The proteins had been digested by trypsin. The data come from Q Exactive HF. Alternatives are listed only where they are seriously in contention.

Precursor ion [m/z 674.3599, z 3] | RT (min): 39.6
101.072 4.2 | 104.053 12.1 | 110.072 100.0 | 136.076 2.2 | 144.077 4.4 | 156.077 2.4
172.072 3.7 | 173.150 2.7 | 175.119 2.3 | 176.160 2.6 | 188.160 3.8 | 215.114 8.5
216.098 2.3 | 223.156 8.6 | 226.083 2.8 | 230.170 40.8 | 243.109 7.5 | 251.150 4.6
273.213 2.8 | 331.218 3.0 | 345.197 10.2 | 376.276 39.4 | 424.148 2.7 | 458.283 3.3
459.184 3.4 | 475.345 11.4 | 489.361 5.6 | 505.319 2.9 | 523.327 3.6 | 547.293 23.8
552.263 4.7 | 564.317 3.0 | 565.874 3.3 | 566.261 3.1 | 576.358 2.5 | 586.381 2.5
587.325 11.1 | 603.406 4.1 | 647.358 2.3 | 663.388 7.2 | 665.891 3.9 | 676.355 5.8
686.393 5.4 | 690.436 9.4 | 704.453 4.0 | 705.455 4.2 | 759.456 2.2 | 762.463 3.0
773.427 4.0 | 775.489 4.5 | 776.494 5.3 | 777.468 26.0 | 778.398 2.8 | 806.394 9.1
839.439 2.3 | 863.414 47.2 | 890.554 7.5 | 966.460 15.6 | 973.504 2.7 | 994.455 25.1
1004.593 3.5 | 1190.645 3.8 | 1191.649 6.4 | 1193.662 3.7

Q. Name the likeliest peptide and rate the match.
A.
1. [+229.1629]-TTDQMGMHISSQVK[+229.1629] - 0.99

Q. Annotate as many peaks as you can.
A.
  376.276 y1
  475.345 y2
  603.406 y3
  690.436 y4
  777.468 y5
  890.554 y6
  331.218 b1
  547.293 b3
  806.394 b5
  863.414 b6
  994.455 b7
  566.261 b8++
  586.381 y3-NH3
  759.456 y5-H2O
  778.398 a5
  966.460 a7
  216.098 int. SQ
  223.156 int. HI-CO
  251.150 int. HI
  101.072 immonium Q
  104.053 immonium M
  110.072 immonium H
  230.170 cleaved tag

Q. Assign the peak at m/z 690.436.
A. It is y4 at m/z 690.436: the last 4 residues (SQVK), charge 1+.

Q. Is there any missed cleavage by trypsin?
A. None were missed.

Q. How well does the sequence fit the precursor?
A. theoretical_mz=674.3569; error=+4.5 ppm.

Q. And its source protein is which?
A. Titin (Ttn, A2ASS6), residues 780 to 793.